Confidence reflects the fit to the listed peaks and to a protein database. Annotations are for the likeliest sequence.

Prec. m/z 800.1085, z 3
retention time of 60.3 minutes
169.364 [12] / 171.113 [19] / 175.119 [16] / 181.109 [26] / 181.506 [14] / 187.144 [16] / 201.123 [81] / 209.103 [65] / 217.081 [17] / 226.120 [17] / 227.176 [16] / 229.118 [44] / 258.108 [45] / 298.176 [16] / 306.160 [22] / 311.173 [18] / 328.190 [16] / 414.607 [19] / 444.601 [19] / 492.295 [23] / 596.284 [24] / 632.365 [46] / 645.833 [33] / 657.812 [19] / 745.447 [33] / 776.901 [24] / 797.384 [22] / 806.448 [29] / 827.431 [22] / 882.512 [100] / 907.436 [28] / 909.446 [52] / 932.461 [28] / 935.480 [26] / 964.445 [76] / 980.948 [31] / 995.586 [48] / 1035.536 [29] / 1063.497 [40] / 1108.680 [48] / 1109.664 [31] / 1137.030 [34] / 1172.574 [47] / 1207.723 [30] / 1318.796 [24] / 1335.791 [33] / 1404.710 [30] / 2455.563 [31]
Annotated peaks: 632.365 y6; 745.447 y7 +I; 882.512 y8 +H; 995.586 y9 +I; 1108.680 y10 +L; 1207.723 y11 +V; 1335.791 y12 +Q; 209.103 b2 +HA; 492.295 b5 +IGL; 311.173 b6^2 +E; 907.436 b9 +NGD; 964.445 b10 +G; 1063.497 b11 +V; 596.284 b12^2 +Q; 645.833 b13^2 +V; 827.431 b16^2 +LIH; 1318.796 y12-17; 181.109 a2; 171.113 internal IG; 201.123 internal TV; 217.081 internal DT; 227.176 internal LI; 229.118 internal LD
Likeliest peptide: HAIGLENGDGVQVLIHIGLDTVK (firm, 99%)
Modified residues: none | Explained intensity: 58% | Backbone bonds with an ion: 12 of 22 | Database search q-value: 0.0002 | Protein match: PTS system, glucose subfamily, IIA component (ptbA, B0MHY1) | Location: 68-90 | Neutral mass: 2397.304 Da | Residues whose order the peaks leave open: H1-A2, I3-L5, N7-D9, G18-K23

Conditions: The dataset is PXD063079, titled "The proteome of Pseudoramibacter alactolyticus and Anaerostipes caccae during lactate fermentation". The study covers Anaerostipes caccae and Pseudoramibacter alactolyticus. Experimental condition: material: cells; time: mid-exponential phase. Digestion protease: trypsin. The spectra come from Q Exactive, and fragmentation was by HCD.